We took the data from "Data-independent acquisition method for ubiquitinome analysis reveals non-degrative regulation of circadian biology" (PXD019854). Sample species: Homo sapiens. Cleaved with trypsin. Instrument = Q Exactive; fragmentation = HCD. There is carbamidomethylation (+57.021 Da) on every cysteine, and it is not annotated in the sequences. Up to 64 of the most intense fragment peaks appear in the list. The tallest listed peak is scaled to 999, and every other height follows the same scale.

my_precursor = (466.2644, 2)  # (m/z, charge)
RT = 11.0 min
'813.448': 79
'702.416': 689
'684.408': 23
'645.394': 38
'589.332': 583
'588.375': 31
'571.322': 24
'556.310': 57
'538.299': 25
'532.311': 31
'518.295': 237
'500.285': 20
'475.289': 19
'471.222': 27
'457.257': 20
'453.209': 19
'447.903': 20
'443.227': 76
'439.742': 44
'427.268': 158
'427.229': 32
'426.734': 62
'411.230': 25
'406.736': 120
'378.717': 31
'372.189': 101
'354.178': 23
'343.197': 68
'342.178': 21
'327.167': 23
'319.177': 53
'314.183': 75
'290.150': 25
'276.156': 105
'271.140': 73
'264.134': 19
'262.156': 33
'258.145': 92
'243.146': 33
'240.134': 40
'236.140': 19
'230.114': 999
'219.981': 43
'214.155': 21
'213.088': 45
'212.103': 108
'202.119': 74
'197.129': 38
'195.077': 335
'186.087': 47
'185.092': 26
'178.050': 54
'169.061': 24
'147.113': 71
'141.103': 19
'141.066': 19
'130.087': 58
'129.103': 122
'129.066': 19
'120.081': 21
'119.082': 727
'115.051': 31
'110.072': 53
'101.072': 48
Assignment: TQIAK(gg)EK 99%
Modified residues: a diglycine remnant of ubiquitin on K5
Molecular formula: C39H70N12O14
Theoretical neutral mass: 930.5134 Da
Precursor error: +0.9 ppm
Explained intensity: 65%
Source protein: Leucine--tRNA ligase, cytoplasmic (LARS1, Q9P2J5)
Residues: 648-654
Stretches of unproven order: T1-Q2
Matched peaks: 230.114 is b2, 702.416 is y5, 589.332 is y4, 518.295 is y3, 427.268 is int IAK(gg), 129.103 is y1-H2O, 406.736 is y6-H2O++, 212.103 is b2-H2O, 276.156 is y2, 372.189 is int K(gg)E, 258.145 is y2-H2O, 813.448 is y6-NH3, 443.227 is int AK(gg)E, 314.183 is int AK(gg), 202.119 is a2, 147.113 is y1, 343.197 is b3, 130.087 is y1-NH3, 556.310 is int IAK(gg)E, 101.072 is Imm-Q, 213.088 is b2-NH3, 571.322 is y4-H2O, 354.178 is int K(gg)E-H2O, 684.408 is y5-H2O, 457.257 is p-H2O++, 500.285 is y3-H2O